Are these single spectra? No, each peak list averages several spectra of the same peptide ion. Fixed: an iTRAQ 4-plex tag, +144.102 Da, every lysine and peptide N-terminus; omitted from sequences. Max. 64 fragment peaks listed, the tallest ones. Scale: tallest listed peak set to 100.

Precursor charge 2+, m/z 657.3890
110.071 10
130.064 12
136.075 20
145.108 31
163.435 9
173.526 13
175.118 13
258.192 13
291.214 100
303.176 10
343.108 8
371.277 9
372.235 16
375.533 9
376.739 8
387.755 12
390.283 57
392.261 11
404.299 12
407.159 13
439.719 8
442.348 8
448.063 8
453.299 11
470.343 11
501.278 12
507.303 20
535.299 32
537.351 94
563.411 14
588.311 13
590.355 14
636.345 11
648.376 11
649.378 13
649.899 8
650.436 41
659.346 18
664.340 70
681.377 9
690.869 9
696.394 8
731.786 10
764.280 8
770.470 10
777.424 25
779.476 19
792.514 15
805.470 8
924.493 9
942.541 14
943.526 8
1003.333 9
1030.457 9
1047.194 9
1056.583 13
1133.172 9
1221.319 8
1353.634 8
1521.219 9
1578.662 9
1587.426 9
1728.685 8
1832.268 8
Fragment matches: immonium Y = 136.075 | intact tag = 145.108 | b(1) = 258.192 | y(1) = 291.214 | b(2) = 372.235 | y(2) = 390.283 | NYE internal = 407.159 | a(3) = 507.303 | b(3) = 535.299 | y(3) = 537.351 | a(4) = 636.345 | precursor-H2O++ = 648.376 | y(4) = 650.436 | b(4) = 664.340 | b(5) = 777.424 | y(5) = 779.476 | b(6) = 924.493 | y(6) = 942.541 | y(7) = 1056.583
Candidate peptides: {"INYEIFVK": 0.99}
Modified residues: only the fixed ones; Molecular formula: C58[13C]6H100N12[15N]2O15; Theoretical neutral mass: 1312.7635 Da; Stretches of unproven order: none

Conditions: Sample source (organism): Plasmodium falciparum. Which fragmentation method? HCD.